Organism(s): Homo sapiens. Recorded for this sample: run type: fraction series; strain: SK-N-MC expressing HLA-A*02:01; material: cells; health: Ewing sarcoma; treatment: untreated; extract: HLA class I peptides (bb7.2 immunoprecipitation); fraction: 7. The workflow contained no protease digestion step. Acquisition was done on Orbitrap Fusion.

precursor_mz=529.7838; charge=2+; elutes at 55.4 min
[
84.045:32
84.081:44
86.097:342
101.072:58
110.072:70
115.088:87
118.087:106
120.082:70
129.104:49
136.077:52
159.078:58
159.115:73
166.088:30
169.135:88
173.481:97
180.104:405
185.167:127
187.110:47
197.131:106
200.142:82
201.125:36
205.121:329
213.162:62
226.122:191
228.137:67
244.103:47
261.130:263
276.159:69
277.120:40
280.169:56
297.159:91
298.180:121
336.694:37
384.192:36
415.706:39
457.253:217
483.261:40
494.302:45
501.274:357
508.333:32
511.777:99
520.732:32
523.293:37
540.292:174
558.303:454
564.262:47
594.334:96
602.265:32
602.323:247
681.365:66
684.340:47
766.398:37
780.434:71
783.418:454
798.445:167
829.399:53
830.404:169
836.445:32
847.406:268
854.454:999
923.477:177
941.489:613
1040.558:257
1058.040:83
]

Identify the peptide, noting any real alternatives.
LM[Oxidation]PVTPQASV
Confidence: 99%
Other possibilities: -

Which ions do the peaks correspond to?
immonium Q-NH3 (84.045); immonium L/I (86.097); immonium Q (101.072); y(1) (118.087); internal AS (159.078); y(2)-H2O (187.110); b(2)-CH4SO (197.131); internal VT (201.125); y(2) (205.121); internal PQ (226.122); b(2) (261.130); y(3) (276.159); internal PVT-H2O (280.169); internal PQA (297.159); internal PVT (298.180); internal PQAS (384.192); b(4) (457.253); y(5)-H2O (483.261); b(5)-CH4SO (494.302); y(5) (501.274); internal PVTPQ (523.293); b(5)-H2O (540.292); b(5) (558.303); internal PVTPQA (594.334); y(6) (602.323); y(8)-H2O (780.434); b(7) (783.418); y(8) (798.445); b(8)-H2O (836.445); b(8) (854.454); b(9)-H2O (923.477); b(9) (941.489)

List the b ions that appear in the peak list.
b2, b4, b5, b7, b8 and b9.

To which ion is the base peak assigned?
The signal at m/z 854.454 is annotated b(8): the first 8 residues (LMPVTPQA), charge 1+.

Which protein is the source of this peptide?
Serine/threonine-protein kinase D3 (PRKD3, O94806), residues 531 to 540.

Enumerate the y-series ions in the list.
y1, y2, y3, y5, y6 and y8.